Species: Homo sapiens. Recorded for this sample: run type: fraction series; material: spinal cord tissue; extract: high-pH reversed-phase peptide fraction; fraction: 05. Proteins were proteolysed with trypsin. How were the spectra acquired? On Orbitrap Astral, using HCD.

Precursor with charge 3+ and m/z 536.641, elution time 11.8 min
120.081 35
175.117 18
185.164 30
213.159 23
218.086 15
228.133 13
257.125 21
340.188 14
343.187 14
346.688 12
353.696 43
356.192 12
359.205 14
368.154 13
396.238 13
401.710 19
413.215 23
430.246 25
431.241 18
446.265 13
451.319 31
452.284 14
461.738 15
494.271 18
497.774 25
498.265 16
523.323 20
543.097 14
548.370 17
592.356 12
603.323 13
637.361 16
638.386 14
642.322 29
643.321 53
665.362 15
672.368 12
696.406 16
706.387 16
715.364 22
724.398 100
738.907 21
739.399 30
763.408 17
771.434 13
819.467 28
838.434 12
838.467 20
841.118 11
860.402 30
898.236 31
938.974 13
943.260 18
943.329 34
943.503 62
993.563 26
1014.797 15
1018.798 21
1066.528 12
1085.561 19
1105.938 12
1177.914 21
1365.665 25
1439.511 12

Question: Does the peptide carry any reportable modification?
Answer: Yes, the peptide is modified: a TMTpro tag on the N-terminus.

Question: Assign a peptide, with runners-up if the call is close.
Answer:
1. [TMTpro]-FANSLVGVQQQL (confidence 0.99)

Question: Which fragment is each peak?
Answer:
Imm-F	120.081
internal VQQ	356.192
internal GVQQ	413.215
b1	452.284
y4-H2O	498.265
b2	523.323
b3	637.361
y6	672.368
b4-H2O	706.387
b4	724.398
y7	771.434
b5-H2O	819.467
b7	993.563